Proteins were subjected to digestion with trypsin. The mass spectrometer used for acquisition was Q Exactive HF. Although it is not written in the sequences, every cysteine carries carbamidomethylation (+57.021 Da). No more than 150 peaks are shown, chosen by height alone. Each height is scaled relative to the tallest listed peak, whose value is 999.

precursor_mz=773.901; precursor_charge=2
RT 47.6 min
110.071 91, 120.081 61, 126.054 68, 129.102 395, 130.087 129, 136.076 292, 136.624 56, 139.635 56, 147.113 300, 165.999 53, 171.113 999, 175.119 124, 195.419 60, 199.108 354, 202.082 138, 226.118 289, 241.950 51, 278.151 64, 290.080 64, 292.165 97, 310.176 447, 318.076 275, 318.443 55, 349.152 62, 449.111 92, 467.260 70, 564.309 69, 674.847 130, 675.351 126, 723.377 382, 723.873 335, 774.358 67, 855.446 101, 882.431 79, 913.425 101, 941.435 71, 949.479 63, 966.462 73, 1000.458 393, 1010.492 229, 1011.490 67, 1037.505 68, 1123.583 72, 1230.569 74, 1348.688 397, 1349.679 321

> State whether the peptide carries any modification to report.
No reportable modification.

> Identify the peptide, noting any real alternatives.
{"TPPQLQECLAVYK": "99%"}

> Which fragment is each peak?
[(129.102, "y1-H2O"), (130.087, "y1-NH3"), (136.076, "imm(Y)"), (147.113, "y1"), (171.113, "a2"), (199.108, "b2"), (226.118, "int. PQ"), (278.151, "b3-H2O"), (290.080, "int. EC"), (292.165, "y2-H2O"), (310.176, "y2"), (467.260, "int. PQLQ"), (674.847, "y11++"), (675.351, "y11++ iso1"), (723.377, "y12++"), (723.873, "y12++ iso1"), (882.431, "y7"), (1010.492, "y8"), (1011.490, "y8 iso1"), (1123.583, "y9"), (1348.688, "y11")]

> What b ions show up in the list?
b2.

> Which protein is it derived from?
Annexin A9 (ANXA9, O76027), residues 144 to 156.